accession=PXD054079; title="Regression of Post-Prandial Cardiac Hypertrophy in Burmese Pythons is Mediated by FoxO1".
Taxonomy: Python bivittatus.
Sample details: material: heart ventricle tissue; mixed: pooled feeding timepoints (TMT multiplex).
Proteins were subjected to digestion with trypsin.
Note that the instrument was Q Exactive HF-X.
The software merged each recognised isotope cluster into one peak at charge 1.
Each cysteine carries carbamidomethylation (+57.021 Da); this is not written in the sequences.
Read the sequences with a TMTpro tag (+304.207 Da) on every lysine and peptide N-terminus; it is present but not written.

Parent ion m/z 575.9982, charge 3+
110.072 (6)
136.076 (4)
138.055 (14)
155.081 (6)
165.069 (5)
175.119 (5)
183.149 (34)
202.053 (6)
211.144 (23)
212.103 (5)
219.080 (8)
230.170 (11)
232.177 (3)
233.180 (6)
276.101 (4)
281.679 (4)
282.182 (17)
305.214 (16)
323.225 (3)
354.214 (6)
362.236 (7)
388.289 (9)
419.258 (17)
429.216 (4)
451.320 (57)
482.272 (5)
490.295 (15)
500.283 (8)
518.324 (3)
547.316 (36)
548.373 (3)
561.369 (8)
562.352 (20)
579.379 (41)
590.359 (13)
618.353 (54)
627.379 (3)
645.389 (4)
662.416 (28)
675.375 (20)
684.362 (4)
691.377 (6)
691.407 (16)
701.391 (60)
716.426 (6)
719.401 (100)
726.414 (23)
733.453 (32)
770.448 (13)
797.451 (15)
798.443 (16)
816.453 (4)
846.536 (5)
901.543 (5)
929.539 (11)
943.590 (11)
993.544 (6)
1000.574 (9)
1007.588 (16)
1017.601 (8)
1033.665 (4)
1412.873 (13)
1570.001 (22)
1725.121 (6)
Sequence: GQGATPLAM[Oxidation]QK
How sure: secure
Modified residues: oxidation on M9
Formula: C62[13C]14H130N16[15N]4O22S
Monoisotopic mass: 1724.9740 Da
Precursor mass error: -0.7 ppm
Source protein: Vinculin (VCL, A0A9F2N7E9)
Residues: 342-352
Measured neutral mass: 1724.973 Da
Fragment ions:
110.072 (6) = ?
136.076 (4) = ?
138.055 (14) = ?
155.081 (6) = ?
165.069 (5) = ?
175.119 (5) = ?
183.149 (34) = internal PL-CO
202.053 (6) = ?
211.144 (23) = internal PL
212.103 (5) = ?
219.080 (8) = internal AM[Oxidation]
230.170 (11) = ?
232.177 (3) = ?
233.180 (6) = ?
276.101 (4) = internal M[Oxidation]Q
281.679 (4) = y2-NH3++
282.182 (17) = internal PLA
305.214 (16) = whole tag
323.225 (3) = ?
354.214 (6) = ?
362.236 (7) = b1
388.289 (9) = ?
419.258 (17) = ?
429.216 (4) = internal PLAM[Oxidation]
451.320 (57) = y1
482.272 (5) = ?
490.295 (15) = b2
500.283 (8) = ?
518.324 (3) = ?
547.316 (36) = b3
548.373 (3) = ?
561.369 (8) = y2-H2O
562.352 (20) = y2-NH3
579.379 (41) = y2
590.359 (13) = a4
618.353 (54) = b4
627.379 (3) = ?
645.389 (4) = ?
662.416 (28) = y3-CH4SO
675.375 (20) = ?
684.362 (4) = ?
691.377 (6) = ?
691.407 (16) = a5
701.391 (60) = b5-H2O
716.426 (6) = ?
719.401 (100) = b5
726.414 (23) = y3
733.453 (32) = y4-CH4SO
770.448 (13) = ?
797.451 (15) = y4
798.443 (16) = b6-H2O
816.453 (4) = b6
846.536 (5) = y5-CH4SO
901.543 (5) = a7
929.539 (11) = b7
943.590 (11) = y6-CH4SO
993.544 (6) = ?
1000.574 (9) = b8
1007.588 (16) = y6
1017.601 (8) = ?
1033.665 (4) = ?
1412.873 (13) = ?
1570.001 (22) = ?
1725.121 (6) = ?